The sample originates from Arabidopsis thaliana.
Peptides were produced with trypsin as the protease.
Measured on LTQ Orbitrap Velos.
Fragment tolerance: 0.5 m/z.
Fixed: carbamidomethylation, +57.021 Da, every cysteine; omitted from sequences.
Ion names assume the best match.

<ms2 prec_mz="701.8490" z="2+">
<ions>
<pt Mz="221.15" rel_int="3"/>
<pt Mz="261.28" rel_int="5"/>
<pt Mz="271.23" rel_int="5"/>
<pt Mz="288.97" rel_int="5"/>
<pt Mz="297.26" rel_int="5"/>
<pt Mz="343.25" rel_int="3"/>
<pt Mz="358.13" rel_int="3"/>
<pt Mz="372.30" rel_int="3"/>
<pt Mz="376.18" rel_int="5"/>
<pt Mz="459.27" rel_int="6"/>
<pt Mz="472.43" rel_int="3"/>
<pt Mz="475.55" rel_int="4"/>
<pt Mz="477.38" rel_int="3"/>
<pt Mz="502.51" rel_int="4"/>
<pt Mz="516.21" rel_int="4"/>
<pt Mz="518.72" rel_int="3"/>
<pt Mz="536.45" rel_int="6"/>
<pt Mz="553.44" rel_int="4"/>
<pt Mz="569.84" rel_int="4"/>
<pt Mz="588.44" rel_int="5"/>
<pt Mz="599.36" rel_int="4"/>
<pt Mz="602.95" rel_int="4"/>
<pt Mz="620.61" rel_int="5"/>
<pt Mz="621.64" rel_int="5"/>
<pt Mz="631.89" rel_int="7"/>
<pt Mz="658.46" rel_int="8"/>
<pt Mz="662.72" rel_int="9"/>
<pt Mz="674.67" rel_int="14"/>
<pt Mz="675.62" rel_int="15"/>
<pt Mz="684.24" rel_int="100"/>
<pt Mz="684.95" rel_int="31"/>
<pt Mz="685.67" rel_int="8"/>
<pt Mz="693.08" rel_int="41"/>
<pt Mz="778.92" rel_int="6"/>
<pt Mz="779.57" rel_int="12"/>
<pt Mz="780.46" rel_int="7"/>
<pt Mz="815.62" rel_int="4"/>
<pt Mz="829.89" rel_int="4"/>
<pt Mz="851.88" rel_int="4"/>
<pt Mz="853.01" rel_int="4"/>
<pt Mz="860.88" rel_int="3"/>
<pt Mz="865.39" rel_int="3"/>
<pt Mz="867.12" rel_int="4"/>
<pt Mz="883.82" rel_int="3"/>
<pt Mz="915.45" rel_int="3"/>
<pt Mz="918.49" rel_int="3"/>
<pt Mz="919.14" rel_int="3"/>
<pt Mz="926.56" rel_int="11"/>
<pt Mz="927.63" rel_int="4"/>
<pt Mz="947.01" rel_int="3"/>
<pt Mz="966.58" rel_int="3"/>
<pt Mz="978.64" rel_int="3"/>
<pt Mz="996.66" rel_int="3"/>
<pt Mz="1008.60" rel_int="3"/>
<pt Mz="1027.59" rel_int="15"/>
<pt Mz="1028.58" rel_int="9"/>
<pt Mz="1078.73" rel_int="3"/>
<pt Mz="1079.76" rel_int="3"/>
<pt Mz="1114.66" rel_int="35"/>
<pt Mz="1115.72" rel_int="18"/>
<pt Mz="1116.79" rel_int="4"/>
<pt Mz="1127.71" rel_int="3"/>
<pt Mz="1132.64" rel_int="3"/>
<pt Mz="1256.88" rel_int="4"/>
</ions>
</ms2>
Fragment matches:
y4+	536.45
y6+ +NE	779.57
y7+ +F	926.56
y8+ +T	1027.59
y9+ +S	1114.66
b3+ +[Acetyl]-VFS	376.18
b4+ +T	477.38
b8+	996.66
b2-H2O+	271.23
b3-H2O+	358.13
b4-H2O+	459.27
b8-H2O+	978.64
a2+	261.28
precursor-H2O++	693.08
y6+ M+1	780.46
y7+ M+1	927.63
y8+ M+1	1028.58
y9+ M+1	1115.72
Peptide: [Acetyl]-VFSTFNEELFK (probable, 85%)
Modified residues: acetylation on the N-terminus
Chemical formula: C67H95N13O20
Precursor error: +1.3 ppm
Share of listed intensity explained: 36%
Bonds covered: 6 of 10
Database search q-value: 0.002
Residues the ladder does not order: V1-F2, N6-E7, L9-K11